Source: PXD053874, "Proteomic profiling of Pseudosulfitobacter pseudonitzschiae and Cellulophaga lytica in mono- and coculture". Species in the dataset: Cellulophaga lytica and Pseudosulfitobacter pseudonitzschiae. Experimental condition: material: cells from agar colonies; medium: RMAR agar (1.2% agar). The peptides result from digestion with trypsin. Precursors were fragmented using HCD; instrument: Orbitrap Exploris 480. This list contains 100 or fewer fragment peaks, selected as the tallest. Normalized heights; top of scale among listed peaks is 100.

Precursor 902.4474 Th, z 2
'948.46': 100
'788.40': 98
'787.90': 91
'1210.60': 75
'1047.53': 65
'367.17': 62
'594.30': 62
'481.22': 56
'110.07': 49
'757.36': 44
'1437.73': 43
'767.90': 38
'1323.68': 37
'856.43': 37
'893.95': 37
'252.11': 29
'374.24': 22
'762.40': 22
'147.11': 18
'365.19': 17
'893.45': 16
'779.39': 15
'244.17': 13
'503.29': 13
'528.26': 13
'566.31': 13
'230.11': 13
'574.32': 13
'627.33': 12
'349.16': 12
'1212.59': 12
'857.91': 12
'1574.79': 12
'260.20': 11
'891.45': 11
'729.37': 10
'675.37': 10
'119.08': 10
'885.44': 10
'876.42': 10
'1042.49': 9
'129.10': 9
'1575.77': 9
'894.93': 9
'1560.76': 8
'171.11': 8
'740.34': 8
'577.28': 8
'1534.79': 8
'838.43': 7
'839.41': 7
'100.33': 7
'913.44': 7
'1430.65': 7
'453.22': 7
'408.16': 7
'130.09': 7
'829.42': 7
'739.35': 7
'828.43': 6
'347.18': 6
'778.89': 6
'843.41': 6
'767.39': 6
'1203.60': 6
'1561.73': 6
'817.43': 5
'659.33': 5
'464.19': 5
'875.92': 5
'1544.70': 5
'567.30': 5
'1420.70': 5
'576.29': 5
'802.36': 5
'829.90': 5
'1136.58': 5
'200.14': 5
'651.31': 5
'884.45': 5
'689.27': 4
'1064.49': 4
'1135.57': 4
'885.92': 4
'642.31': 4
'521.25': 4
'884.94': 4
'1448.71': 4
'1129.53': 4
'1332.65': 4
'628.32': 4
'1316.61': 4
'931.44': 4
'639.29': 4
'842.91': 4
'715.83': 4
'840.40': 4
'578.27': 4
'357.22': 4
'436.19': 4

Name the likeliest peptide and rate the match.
{"TQHNLYVGESTAENIK": "99%"}

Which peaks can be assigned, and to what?
147.11 y1; 260.20 y2; 374.24 y3; 503.29 y4; 574.32 y5; 675.37 y6; 762.40 y7; 891.45 y8; 948.46 y9; 1047.53 y10; 1210.60 y11; 1323.68 y12; 1437.73 y13; 1574.79 y14; 787.90 y14++; 230.11 b2; 367.17 b3; 481.22 b4; 594.30 b5; 757.36 b6; 856.43 b7; 913.44 b8; 1042.49 b9; 1129.53 b10; 651.31 b12++; 1430.65 b13; 715.83 b13++; 1544.70 b14; 129.10 y1-H2O; 130.09 y1-NH3; 357.22 y3-NH3; 931.44 y9-NH3; 1420.70 y13-NH3; 778.89 y14-H2O++; 779.39 y14-NH3++; 842.91 y15-H2O++; 843.41 y15-NH3++; 349.16 b3-H2O; 464.19 b4-NH3; 576.29 b5-H2O; 577.28 b5-NH3; 739.35 b6-H2O; 740.34 b6-NH3; 838.43 b7-H2O; 839.41 b7-NH3; 642.31 b12-H2O++; 453.22 a4; 566.31 a5; 729.37 a6; 893.45 prec-H2O++; 252.11 internal HN; 365.19 internal HNL; 528.26 internal HNLY; 110.07 imm H; 788.40 y14++ isotope

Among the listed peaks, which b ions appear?
b2, b3, b4, b5, b6, b7, b8, b9, b10, b12, b13 and b14.

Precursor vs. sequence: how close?
The error is +0.2 ppm, given a calculated m/z of 902.4472.